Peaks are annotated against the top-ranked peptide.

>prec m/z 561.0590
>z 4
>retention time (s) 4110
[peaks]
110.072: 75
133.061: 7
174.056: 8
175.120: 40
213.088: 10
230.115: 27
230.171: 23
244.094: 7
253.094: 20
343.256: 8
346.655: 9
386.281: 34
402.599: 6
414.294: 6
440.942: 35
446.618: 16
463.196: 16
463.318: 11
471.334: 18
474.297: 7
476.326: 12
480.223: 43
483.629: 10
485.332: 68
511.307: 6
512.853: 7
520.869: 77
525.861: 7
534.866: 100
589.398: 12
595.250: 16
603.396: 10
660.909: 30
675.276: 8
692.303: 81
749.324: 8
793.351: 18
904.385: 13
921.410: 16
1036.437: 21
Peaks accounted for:
  110.072 Imm-H
  175.120 y(1)
  213.088 int(PD)
  230.115 int(QT)
  230.171 tag ion
  244.094 int(DQ)
  253.094 int(HD)
  343.256 b(1)
  346.655 y(5)++
  386.281 b(3)++
  402.599 b(7)+++
  414.294 b(2)
  440.942 b(8)+++
  463.196 y(3)-NH3
  476.326 b(5)-H2O++
  480.223 y(3)
  483.629 b(9)+++
  485.332 b(5)++
  525.861 b(6)-H2O++
  534.866 b(6)++
  595.250 y(4)
  603.396 b(7)++
  660.909 b(8)++
  675.276 y(5)-NH3
  692.303 y(5)
  793.351 y(6)
  904.385 y(7)-NH3
  921.410 y(7)
  1036.437 y(8)
Possible sequences: {"[TMT6plex]-LAK[TMT6plex]PTVHDQTPDW[Trp->Kynurenin]DR": "90%"}
Modifications: a TMT 6/10/11-plex tag on the N-terminus, a TMT 6/10/11-plex tag on K3 and oxidation to kynurenine on W13 | Calculated monoisotopic mass: 2240.1955 Da | Error: +5.1 ppm | Bond coverage: 12 of 14 | Species: Desulfitobacterium hafniense | Stretches of unproven order: P4-T5, W13-D14

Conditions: Derived from Desulfitobacterium hafniense DCB-2. Experimental condition: strain: DCB-2; material: cells; extract: OFF-Gel peptide fraction; fraction: 05. The enzyme used for digestion was trypsin. Peptides were fragmented with HCD and the spectra were recorded on Orbitrap Fusion Lumos.